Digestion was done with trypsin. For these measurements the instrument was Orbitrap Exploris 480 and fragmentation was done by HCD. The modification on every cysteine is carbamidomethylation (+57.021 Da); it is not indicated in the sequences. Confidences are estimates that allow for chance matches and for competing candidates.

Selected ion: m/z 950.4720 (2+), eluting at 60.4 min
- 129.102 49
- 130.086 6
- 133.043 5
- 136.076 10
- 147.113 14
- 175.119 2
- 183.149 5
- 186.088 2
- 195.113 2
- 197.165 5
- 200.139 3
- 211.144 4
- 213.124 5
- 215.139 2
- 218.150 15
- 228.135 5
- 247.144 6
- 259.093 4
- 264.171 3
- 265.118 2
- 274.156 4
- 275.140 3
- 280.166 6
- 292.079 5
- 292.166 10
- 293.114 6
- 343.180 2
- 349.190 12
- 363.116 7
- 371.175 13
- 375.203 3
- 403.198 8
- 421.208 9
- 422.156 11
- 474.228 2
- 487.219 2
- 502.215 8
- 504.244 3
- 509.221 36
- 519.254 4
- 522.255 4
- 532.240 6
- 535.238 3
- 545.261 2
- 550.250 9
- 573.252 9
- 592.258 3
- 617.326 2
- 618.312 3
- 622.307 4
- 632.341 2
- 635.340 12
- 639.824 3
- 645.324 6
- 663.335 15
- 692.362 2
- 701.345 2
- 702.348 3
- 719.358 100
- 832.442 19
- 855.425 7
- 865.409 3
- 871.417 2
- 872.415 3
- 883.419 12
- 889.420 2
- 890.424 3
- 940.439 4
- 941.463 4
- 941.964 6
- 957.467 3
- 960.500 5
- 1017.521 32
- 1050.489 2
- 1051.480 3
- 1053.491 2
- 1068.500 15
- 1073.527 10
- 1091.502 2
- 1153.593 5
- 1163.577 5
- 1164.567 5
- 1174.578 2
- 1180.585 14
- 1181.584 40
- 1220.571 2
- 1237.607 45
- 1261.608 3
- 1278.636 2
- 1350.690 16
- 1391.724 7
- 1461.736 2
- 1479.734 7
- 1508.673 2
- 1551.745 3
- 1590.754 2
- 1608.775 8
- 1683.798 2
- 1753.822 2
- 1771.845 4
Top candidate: KYEELGYGQLPICMAK
Confidence: almost certain
Modified residues: only the fixed ones; Calculated mass: 1898.9270 Da; Mass error: +1.3 ppm; Explained intensity: 88%; Backbone bonds with an ion: 15 of 15; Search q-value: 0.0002
Identified fragments: 147.11 is y1, 218.15 is y2, 349.19 is y3, 509.22 is y4, 622.31 is y5, 719.36 is y6, 832.44 is y7, 960.50 is y8, 1017.52 is y9, 1180.59 is y10, 1237.61 is y11, 1350.69 is y12, 1479.73 is y13, 1608.78 is y14, 1771.85 is y15, 292.17 is b2, 421.21 is b3, 550.25 is b4, 663.34 is b5, 883.42 is b7, 940.44 is b8, 1068.50 is b9, 1181.58 is b10, 1278.64 is b11, 639.82 is b11(2+), 1391.72 is b12, 1551.75 is b13, 1753.82 is b15, 129.10 is y1-H2O, 130.09 is y1-NH3, 200.14 is y2-H2O, 1220.57 is y11-NH3, 1590.75 is y14-H2O, 274.16 is b2-H2O, 275.14 is b2-NH3, 403.20 is b3-H2O, 532.24 is b4-H2O, 645.32 is b5-H2O, 702.35 is b6-H2O, 865.41 is b7-H2O, 1050.49 is b9-H2O, 1051.48 is b9-NH3, 1163.58 is b10-H2O, 1164.57 is b10-NH3, 1261.61 is b11-NH3, 264.17 is a2, 522.26 is a4, 635.34 is a5, 855.43 is a7, 1153.59 is a10, 941.46 is precursor-H2O(2+), 941.96 is precursor-NH3(2+), 183.15 is LP-CO internal, 186.09 is GQ internal, 211.14 is LP internal, 259.09 is EE internal, 265.12 is YE-CO internal, 292.08 is CM internal, 293.11 is YE internal, 363.12 is CMA internal, 371.18 is PIC internal, 422.16 is YEE internal, 502.22 is PICM internal, 535.24 is YEEL internal, 573.25 is PICMA internal, 133.04 is immonium C(cam), 136.08 is immonium Y